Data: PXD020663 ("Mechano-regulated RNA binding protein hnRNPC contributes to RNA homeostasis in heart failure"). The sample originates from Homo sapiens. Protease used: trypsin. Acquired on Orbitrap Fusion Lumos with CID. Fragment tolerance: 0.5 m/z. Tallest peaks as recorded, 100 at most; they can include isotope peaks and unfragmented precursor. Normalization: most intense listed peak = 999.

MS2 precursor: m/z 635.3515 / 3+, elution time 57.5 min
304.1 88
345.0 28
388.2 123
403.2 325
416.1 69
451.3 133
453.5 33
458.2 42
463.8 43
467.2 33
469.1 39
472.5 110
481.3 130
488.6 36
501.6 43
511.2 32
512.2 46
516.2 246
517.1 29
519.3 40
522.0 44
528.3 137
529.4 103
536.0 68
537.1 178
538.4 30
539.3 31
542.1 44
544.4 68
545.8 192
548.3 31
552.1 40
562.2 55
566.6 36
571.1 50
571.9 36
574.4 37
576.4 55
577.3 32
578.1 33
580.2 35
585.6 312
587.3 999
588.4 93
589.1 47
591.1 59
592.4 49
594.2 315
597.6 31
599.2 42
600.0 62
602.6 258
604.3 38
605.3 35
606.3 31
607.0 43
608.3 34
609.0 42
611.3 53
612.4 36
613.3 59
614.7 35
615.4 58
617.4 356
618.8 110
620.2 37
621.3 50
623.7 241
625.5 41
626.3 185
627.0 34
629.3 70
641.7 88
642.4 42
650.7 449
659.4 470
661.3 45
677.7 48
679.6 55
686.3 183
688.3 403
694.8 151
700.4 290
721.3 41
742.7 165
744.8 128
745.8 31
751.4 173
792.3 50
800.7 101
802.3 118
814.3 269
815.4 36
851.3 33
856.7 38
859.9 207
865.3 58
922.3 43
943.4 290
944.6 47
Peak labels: 304.1 (y2 +ER), 403.2 (y3 +V), 516.2 (y4 +I), 587.3 (y5 +A), 700.4 (y6 +I), 814.3 (y7 +N), 943.4 (y8 +E), 472.5 (y8²⁺), 688.3 (y9²⁺ +K(+304.21)), 744.8 (y10²⁺ +L), 802.3 (y11²⁺ +D), 859.9 (y12²⁺ +D), 416.1 (b4), 481.3 (b6²⁺ +LK(+304.21)), 545.8 (b7²⁺ +E), 602.6 (b8²⁺ +N), 659.4 (b9²⁺ +I), 694.8 (b10²⁺ +A), 751.4 (b11²⁺ +I), 800.7 (b12²⁺ +V), 511.2 (b5-H2O), 594.2 (b8-H2O²⁺ or b8-NH3²⁺), 650.7 (b9-H2O²⁺ or b9-NH3²⁺), 517.1 (y4 13C), 588.4 (y5 13C), 815.4 (y7 13C)
Leading candidate: ANDDLK(+304.21)ENIAIVER
Certainty: 0.99
Not ruled out: n/a
Mods: a TMTpro tag on K6; Chemical formula: C75[13C]7H139N21[15N]2O28; Bonds covered: 11 of 13; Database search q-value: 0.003